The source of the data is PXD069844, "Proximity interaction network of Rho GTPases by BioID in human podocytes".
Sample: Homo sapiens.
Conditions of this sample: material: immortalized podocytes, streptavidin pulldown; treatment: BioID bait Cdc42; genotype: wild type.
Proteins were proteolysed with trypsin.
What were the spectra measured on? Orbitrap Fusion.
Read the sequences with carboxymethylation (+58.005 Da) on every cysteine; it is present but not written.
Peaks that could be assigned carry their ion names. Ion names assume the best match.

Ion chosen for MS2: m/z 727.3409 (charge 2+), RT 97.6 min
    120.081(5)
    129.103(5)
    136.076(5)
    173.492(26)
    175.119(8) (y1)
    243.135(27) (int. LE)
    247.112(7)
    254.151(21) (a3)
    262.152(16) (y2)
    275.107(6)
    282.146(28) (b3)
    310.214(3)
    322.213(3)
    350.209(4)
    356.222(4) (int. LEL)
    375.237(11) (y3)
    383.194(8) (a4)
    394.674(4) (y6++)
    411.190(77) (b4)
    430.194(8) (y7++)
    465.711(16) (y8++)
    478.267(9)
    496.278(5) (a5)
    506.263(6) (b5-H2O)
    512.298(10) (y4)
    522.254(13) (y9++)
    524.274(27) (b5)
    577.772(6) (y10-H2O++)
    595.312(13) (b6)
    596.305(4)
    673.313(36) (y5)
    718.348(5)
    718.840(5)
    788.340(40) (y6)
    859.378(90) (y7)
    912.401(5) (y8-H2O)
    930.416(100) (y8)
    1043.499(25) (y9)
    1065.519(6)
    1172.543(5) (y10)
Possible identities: {"[-17.0265]-QGLELAADCHLSR": "99%"}
Elemental formula: C60H96N18O22S
Calculated monoisotopic mass: 1452.6667 Da
Explained intensity: 87%
Bonds covered: 10 of 12
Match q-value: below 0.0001
Protein's organism: Homo sapiens
Residues whose order the peaks leave open: Q1-L3